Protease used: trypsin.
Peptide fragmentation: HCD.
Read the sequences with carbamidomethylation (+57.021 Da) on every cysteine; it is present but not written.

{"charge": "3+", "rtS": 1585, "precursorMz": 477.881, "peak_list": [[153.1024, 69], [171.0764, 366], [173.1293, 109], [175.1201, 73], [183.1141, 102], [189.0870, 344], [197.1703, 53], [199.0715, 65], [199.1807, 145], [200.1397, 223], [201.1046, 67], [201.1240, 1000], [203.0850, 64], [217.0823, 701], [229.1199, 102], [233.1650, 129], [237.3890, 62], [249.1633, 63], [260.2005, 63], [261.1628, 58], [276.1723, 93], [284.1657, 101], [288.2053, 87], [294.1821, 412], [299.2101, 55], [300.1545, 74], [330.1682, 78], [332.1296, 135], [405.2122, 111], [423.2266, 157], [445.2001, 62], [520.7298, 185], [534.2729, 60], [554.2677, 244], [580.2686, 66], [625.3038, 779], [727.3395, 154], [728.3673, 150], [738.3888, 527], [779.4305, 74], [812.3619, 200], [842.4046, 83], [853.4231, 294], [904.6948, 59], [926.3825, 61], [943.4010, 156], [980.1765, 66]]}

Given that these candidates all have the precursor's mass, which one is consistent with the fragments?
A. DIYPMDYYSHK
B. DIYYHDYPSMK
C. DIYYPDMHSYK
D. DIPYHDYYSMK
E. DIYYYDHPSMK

Option A. Matched ions (b and y): 5 for A, 3 for B, 3 for C, 2 for D and 3 for E.

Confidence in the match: 0.98
Fragment ions: 201.1240 a2, 229.1199 b2, 520.7298 y8++, 534.2729 y4, 812.3619 y6, 926.3825 y7-NH3, 943.4010 y7
Another precursor seems to contribute: TDIAMEFK (2+, m/z 477.73): 217.0823 b2, 294.1821 y2, 330.1682 b3, 423.2266 y3, 554.2677 y4, 625.3038 y5, 738.3888 y6, 853.4231 y7